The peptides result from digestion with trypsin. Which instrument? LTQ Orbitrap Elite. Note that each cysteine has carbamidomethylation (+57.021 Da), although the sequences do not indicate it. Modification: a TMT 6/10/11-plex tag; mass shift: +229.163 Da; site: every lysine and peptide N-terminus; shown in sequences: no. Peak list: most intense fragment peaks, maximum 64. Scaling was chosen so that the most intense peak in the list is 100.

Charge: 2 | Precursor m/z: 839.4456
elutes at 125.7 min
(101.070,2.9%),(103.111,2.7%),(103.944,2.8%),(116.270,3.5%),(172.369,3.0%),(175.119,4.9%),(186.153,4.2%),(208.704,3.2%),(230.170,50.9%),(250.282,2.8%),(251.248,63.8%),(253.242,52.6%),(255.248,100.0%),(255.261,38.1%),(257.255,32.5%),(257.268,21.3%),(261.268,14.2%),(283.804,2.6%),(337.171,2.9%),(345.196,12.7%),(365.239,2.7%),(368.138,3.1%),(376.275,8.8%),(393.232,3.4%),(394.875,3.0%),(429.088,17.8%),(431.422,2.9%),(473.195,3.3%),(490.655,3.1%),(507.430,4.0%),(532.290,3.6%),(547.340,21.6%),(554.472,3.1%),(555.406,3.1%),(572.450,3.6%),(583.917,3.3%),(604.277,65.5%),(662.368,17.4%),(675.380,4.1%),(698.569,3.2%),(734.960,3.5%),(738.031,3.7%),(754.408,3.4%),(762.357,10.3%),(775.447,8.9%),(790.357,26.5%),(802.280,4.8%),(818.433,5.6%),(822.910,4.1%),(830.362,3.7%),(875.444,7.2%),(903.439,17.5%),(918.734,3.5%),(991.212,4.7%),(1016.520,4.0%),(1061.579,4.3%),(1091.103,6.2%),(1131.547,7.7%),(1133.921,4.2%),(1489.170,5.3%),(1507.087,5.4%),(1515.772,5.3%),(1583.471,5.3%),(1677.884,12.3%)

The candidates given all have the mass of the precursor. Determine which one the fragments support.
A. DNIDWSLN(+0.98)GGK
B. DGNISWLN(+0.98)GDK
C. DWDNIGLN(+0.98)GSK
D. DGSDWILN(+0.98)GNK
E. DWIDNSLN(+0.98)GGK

Final answer: D, DGSDWILN(+0.98)GNK. Match counts for b and y ions: 2 for A, 2 for B, 2 for C, 10 for D and 2 for E.

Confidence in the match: confident
Ion assignments:
| m/z | ion |
|---|---|
| 604.277 | b4 |
| 230.170 | tag ion |
| 790.357 | b5 |
| 547.340 | y3 |
| 903.439 | b6 |
| 662.368 | y4 |
| 345.196 | b1 |
| 1677.884 | parent |
| 762.357 | a5 |
| 775.447 | y5 |
| 376.275 | y1 |
| 1131.547 | b8 |
| 875.444 | a6 |
| 1016.520 | b7 |